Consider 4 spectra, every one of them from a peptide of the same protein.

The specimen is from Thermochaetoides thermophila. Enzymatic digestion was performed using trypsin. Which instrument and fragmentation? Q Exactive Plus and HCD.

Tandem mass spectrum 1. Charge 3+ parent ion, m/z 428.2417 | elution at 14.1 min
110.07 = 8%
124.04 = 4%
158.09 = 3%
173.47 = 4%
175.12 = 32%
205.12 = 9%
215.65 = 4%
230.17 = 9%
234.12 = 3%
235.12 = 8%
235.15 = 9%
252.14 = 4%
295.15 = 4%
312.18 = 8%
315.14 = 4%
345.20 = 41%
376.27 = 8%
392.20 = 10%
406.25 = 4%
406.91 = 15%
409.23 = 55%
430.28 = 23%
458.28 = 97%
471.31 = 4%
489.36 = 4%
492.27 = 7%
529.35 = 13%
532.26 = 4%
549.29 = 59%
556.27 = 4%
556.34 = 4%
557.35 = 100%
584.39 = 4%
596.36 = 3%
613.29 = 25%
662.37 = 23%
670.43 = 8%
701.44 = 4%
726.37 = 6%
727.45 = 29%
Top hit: [+229.1629]-DIVIGM[+15.9949]PHR
Reliability: 0.99
Peak assignments: immonium H 110.07, y_1-NH3 158.09, y_1 175.12, y_3²⁺ 205.12, whole tag 230.17, internal PH 235.12, y_2-NH3 295.15, y_2 312.18, b_1 345.20, y_3-NH3 392.20, precursor-CH4SO³⁺ 406.91, y_3 409.23, a_2 430.28, b_2 458.28, y_4-CH4SO 492.27, a_3 529.35, y_5-CH4SO 549.29, y_4 556.27, b_3 557.35, y_5 613.29, y_6-CH4SO 662.37, b_4 670.43, y_6 726.37, b_5 727.45

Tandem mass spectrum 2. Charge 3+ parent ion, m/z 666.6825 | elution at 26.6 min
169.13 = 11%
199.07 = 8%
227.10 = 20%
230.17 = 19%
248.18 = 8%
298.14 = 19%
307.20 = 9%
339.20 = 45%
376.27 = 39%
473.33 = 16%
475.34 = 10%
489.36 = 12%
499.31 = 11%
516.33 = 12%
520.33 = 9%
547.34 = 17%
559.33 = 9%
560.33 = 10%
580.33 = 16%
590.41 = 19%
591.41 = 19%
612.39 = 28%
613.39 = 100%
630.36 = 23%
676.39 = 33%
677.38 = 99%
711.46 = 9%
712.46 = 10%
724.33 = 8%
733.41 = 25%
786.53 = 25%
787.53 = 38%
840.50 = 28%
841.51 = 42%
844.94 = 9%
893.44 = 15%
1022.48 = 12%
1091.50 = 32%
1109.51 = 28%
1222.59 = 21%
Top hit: [+229.1629]-FGLEGC[+57.0215]ESLVPGM[+15.9949]K[+229.1629]
Reliability: 0.99
Peak assignments: whole tag 230.17, y_4-CH4SO²⁺ 307.20, y_4²⁺ 339.20, y_1 376.27, y_3-CH4SO 516.33, b_3 547.34, y_3 580.33, y_4-CH4SO 613.39, b_4 676.39, y_4 677.38, b_5 733.41, b_6 893.44, b_7 1022.48, b_8-H2O 1091.50, b_8 1109.51, b_9 1222.59
Likely interfering peptide: [+229.1629]-SLEAPLPEAAPVTLK[+229.1629], charge 3, m/z 665.40; its peaks: y_2 489.36, b_3 559.33, y_3 590.41, b_4 630.36, y_5 786.53, b_6 840.50

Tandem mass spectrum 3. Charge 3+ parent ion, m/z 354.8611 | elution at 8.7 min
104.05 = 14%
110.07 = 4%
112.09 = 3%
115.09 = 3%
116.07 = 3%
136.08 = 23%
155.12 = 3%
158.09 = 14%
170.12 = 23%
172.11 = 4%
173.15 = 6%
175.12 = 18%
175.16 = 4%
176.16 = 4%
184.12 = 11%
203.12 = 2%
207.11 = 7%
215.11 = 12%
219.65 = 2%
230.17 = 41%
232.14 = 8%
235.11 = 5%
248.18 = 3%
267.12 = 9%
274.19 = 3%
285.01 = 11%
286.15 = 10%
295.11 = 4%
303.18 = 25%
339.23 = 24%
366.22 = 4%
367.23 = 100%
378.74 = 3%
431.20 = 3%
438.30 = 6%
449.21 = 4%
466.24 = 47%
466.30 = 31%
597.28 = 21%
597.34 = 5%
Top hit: [+229.1629]-HVMYAGR
Reliability: 0.99
Peak assignments: immonium M 104.05, immonium H 110.07, immonium R-NH3 112.09, immonium Y 136.08, y_1-NH3 158.09, y_1 175.12, b_1²⁺ 184.12, internal YA-CO 207.11, y_2-NH3 215.11, whole tag 230.17, y_2 232.14, internal YA 235.11, internal MY-CO 267.12, y_3-NH3 286.15, internal MY 295.11, y_3 303.18, a_1 339.23, b_1 367.23, a_2 438.30, y_4-NH3 449.21, y_4 466.24, b_2 466.30, y_5 597.28, b_3 597.34

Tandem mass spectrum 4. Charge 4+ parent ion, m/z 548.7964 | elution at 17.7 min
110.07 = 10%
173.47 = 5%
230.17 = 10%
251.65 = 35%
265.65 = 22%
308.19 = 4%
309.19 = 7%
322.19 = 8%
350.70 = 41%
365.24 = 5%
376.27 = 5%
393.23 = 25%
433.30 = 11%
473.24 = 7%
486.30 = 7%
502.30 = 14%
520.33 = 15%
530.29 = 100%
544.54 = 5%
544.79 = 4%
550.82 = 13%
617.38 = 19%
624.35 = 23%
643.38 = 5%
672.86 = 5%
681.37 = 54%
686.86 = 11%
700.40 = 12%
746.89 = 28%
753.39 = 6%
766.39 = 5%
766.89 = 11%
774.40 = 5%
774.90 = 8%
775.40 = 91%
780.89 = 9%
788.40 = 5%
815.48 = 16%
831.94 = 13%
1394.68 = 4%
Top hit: [+229.1629]-YHLGMNFERPTPSGK[+229.1629]
Reliability: 0.99
Peak assignments: immonium H 110.07, whole tag 230.17, b_2²⁺ 265.65, y_4²⁺ 309.19, b_3²⁺ 322.19, b_4²⁺ 350.70, a_1 365.24, y_1 376.27, b_1 393.23, y_2 433.30, b_6²⁺ 473.24, y_7²⁺ 486.30, a_2 502.30, y_3 520.33, b_2 530.29, precursor-NH3⁴⁺ 544.54, precursor-NH3⁴⁺+i 544.79, y_8²⁺ 550.82, y_4 617.38, y_9²⁺ 624.35, b_3 643.38, y_10-NH3²⁺ 672.86, y_10²⁺ 681.37, b_4 700.40, y_11²⁺ 746.89, y_12-H2O²⁺ 766.39, y_12-NH3²⁺ 766.89, y_12²⁺ 775.40, b_11²⁺ 788.40, y_6 815.48, y_13²⁺ 831.94

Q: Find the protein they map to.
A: 2-oxoglutarate dehydrogenase, mitochondrial (CTHT_0001270, G0RZ09, Chaetomium thermophilum).

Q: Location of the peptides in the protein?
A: FGLEGCESLVPGMK (292-305), DIVIGMPHR (318-326), YHLGMNFERPTPSGK (363-377), HVMYAGR (1000-1006).

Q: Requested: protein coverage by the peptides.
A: 4% (45 of 1042 residues).